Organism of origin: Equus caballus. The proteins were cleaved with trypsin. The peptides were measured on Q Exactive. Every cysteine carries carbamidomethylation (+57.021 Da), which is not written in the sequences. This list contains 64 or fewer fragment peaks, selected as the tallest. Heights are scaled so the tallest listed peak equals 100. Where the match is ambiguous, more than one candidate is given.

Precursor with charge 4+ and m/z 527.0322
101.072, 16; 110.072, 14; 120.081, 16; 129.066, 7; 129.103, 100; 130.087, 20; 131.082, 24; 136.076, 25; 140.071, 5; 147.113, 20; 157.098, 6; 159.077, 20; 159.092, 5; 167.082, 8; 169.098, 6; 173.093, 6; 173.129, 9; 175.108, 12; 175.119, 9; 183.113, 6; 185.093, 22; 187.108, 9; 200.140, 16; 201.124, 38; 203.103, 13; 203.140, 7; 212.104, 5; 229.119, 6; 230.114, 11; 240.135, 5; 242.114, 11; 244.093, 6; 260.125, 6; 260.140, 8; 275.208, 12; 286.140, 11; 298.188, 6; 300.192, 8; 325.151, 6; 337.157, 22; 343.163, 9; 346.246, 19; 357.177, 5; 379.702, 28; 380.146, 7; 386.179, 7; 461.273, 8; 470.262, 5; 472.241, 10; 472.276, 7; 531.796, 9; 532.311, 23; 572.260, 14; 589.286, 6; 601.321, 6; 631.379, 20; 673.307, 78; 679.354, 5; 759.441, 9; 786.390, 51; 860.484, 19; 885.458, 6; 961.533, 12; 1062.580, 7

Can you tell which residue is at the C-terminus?
Lysine (K)

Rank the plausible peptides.
TWRNDLVSATTTQVADAKK (secure)

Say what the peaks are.
129.103: y1-H2O; 673.307: b5; 786.390: b6; 532.311: y5; 337.157: b5²⁺; 631.379: y6; 147.113: y1; 130.087: y1-NH3; 860.484: y8; 346.246: y3; 101.072: immonium Q; 572.260: WRND internal; 961.533: y9; 275.208: y2; 286.140: VAD internal; 242.114: SAT-H2O internal; 531.796: y10²⁺; 759.441: y7; 343.163: NDL internal; 260.140: a2; 300.192: LVS internal; 461.273: y4; 386.179: RND internal; 1062.580: y10; 885.458: b7; 260.125: SAT internal; 159.092: immonium W; 357.177: VADA internal

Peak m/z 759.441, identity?
The identity of the m/z 759.441 peak is y7: the last 7 residues (QVADAKK), charge 1+.

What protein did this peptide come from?
Inter-alpha-trypsin inhibitor heavy chain 2 (ITIH2, F7DAF6), residues 357 to 375.